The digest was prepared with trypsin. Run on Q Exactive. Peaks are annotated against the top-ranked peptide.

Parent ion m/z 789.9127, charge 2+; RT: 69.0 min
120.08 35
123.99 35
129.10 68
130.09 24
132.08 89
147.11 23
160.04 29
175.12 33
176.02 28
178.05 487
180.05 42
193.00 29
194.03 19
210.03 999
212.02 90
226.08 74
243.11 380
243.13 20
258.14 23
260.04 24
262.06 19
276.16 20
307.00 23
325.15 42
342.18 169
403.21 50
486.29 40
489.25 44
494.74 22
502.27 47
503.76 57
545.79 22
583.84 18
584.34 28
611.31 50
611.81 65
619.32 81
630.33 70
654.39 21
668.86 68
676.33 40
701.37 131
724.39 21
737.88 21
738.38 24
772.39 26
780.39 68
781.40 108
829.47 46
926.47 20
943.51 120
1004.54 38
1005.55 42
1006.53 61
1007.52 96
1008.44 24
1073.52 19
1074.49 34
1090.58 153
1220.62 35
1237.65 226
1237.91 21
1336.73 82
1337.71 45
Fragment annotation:
120.08 immonium F
175.12 y1
226.08 b2-NH3
243.11 b2
325.15 b3-NH3
342.18 b3
403.21 y3
489.25 b4
502.27 y4
545.79 y9 2+
619.32 y10 2+
630.33 y5
668.86 y11 2+
701.37 y6
781.40 precursor-NH3 2+
829.47 y7
926.47 y8-NH3
943.51 y8
1090.58 y9
1220.62 y10-NH3
1237.65 y10
Proposed sequence: NQVFFNKAQVNNR
Match probability: 0.99
Precursor error: +2.9 ppm; Order not shown by the fragments: N1-Q2